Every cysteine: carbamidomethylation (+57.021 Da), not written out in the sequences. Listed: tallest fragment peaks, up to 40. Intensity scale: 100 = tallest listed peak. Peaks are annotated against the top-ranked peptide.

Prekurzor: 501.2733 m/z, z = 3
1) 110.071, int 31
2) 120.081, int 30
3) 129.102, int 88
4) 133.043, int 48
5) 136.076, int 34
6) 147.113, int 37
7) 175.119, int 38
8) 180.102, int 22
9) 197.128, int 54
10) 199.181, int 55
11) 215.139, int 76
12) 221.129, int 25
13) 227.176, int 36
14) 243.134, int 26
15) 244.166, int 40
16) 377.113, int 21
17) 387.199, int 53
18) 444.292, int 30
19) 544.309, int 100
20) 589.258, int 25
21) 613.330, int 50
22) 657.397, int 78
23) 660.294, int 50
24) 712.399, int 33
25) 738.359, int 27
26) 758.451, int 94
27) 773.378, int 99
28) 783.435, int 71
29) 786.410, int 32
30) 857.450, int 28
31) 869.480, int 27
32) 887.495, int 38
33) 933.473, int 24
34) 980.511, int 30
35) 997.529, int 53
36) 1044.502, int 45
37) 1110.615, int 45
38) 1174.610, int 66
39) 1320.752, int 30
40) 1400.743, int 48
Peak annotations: 129.10 is y1-H2O+; 197.13 is b2-CH4SO+; 147.11 is y1+; 786.41 is y7+; 857.45 is y8+
Peptide: IM(+15.99)TGLIAPDRGDVK
Match confidence: tentative, 55%
Not ruled out: other [tentative, 45%]
Likely co-fragmented peptide: NPLLQEM(+15.99)LGDKPK (3+), giving 244.17 is y2+; 544.31 is y5+; 657.40 is y6+; 933.47 is y8+; 1174.61 is y10+

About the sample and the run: Peptides were generated by digestion with trypsin. The peptides were measured on Orbitrap Exploris 480.